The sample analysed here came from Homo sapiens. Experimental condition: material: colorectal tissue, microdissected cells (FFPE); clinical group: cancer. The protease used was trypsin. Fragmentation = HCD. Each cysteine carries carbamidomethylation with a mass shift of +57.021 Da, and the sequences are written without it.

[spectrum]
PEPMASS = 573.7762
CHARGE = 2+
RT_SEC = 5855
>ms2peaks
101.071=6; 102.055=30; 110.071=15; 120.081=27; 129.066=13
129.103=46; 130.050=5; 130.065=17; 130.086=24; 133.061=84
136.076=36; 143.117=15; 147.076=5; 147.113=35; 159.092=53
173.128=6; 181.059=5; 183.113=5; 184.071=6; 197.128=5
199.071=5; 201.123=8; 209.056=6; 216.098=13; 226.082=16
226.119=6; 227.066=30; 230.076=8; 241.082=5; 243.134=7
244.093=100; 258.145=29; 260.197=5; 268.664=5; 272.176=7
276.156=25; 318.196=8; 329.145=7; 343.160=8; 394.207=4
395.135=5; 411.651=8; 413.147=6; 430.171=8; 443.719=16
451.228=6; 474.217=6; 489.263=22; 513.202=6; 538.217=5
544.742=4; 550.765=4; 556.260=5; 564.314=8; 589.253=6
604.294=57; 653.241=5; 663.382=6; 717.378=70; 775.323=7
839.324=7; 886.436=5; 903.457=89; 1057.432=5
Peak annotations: {"y1 +K": 147.113, "y2 +E": 276.156, "y4 +NV": 489.263, "y5 +D": 604.294, "y6 +I": 717.378, "y7 +W": 903.457, "b2 +N(+0.98)Q": 244.093, "b3 +W": 430.171, "y1-H2O": 129.103, "y1-NH3": 130.086, "y2-H2O": 258.145, "y7-NH3": 886.436, "y7-NH3++": 443.719, "b2-H2O": 226.082, "b2-NH3": 227.066, "b3-NH3": 413.147, "a2": 216.098, "internal DN": 230.076, "internal DNV": 329.145, "internal IDN": 343.160, "Imm-Q": 101.071, "Imm-E": 102.055, "Imm-W": 159.092}
What it could be:
  N(+0.98)QWIDNVEK (probable)
  NQ(+0.98)WIDNVEK (outside chance)
Chemical formula: C50H75N13O18
Precursor error: +2.2 ppm
Backbone bonds with an ion: 6 of 8
Species: Homo sapiens
Order taken from the database: N1-Q2, N6-V7